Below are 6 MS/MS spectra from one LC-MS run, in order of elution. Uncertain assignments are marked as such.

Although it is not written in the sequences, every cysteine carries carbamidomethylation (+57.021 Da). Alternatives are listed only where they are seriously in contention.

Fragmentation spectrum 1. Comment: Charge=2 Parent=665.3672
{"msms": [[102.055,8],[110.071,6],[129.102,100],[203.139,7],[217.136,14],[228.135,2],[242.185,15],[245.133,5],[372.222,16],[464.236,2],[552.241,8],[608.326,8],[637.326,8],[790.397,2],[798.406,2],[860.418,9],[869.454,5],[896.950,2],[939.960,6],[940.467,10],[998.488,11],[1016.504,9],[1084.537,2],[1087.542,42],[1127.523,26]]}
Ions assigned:
372.222 y4
860.418 y8
1016.504 y10
1087.542 y11
608.326 y12^2
242.185 b2
129.102 y1-18
998.488 y10-18
228.135 internal-AGV
102.055 immonium E
Ranked matches:
* LKAGVMLEDGPAK as its M+1 isotope (0.90)
PTMs: none; Formula: C58H101N15O18S; Protein's organism: Pseudomonas putida

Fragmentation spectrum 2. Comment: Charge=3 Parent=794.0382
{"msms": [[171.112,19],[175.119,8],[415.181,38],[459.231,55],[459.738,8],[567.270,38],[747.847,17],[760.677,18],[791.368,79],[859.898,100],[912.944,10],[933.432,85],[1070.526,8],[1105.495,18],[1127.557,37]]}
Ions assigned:
175.119 y1
459.231 y8^2
567.270 y10^2
747.847 y13^2
791.368 y14^2
859.898 y15^2
933.432 y16^2
760.677 y20^3
171.112 b2
415.181 b4
Ranked matches:
* VAEDVFHSVFDTDAEGRPTMR as its M+1 isotope (0.90)
PTMs: none; Formula: C102H155N29O35S; Protein's organism: Pseudomonas putida

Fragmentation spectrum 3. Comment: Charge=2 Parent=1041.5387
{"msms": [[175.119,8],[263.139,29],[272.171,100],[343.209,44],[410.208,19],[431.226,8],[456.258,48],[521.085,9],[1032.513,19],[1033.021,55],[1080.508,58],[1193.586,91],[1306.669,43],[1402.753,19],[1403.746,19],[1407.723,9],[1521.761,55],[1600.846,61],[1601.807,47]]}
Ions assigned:
175.119 y1
272.171 y2
1600.846 y14
263.139 b2
410.208 b3
Ranked matches:
* YVFAPTPATLYNQEITPR as its M+1 isotope (0.90)
PTMs: none; Formula: C97H145N23O28; Protein's organism: Pseudomonas putida

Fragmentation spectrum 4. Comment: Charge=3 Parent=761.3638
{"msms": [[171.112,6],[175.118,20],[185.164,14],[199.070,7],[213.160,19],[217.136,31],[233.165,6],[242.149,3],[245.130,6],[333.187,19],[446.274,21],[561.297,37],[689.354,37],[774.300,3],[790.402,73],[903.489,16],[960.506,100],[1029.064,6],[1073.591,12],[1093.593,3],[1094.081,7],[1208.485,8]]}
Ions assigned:
175.118 y1
333.187 y3
446.274 y4
561.297 y5
689.354 y6
790.402 y7
903.489 y8
960.506 y9
1073.591 y10
245.130 b2
774.300 b8
1208.485 b12
217.136 a2
171.112 internal-IG
242.149 internal-ALG
Ranked matches:
* MIGDGNGEFSEALGLTQDLSAR as its M+1 isotope (0.98)
PTMs: none; Formula: C95H153N27O36S; Protein's organism: Pseudomonas putida

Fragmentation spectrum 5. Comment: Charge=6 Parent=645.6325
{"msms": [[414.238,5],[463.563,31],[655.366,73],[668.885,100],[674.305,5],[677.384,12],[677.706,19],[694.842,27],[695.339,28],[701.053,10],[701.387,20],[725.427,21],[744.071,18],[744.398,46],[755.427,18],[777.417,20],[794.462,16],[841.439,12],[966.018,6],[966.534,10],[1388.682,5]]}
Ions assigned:
655.366 y5
841.439 y6
1388.682 y11
694.842 y11^2
463.563 y11^3
674.305 b7-18
695.339 y11^2+i
Ranked matches:
* TDSFALGVCNGCQMMSNLHELIPGTEYWPHFVR as its M+2 isotope (0.50)
* TDSFALGVCN(deam)GCQMMSNLHELIPGTEYWPHFVR as its M+1 isotope (0.10)
Either deamidation, or the instrument picked a heavier isotope.

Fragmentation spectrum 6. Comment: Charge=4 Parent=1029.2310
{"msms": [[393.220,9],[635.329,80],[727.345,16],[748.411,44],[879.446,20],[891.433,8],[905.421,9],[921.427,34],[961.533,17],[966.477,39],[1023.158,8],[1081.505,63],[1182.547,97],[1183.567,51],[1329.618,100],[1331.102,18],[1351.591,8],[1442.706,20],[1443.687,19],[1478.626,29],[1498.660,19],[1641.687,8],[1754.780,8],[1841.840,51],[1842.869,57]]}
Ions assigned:
891.433 y7
1351.591 y12
1498.660 y13
1841.840 y16
921.427 y16^2
727.345 b14^2
Ranked matches:
* DNKHSVGSGMQQALGYAEALDVPFVFSSNGDGFLFHDR as its M+1 isotope (0.40)
* DN(deam)KHSVGSGMQQALGYAEALDVPFVFSSNGDGFLFHDR (0.15)
Either deamidation, or the instrument picked a heavier isotope.

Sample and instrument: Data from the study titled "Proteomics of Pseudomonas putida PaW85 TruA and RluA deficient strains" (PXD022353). The biological material was derived from Pseudomonas putida KT2440. Recorded for this sample: strain: PaW85 (KT2440 isogenic); material: whole cells; genotype: truA deletion; medium: M9 glucose + casamino acids; time: mid-log phase. The enzyme used for digestion was trypsin. Instrument of acquisition: LTQ Orbitrap XL.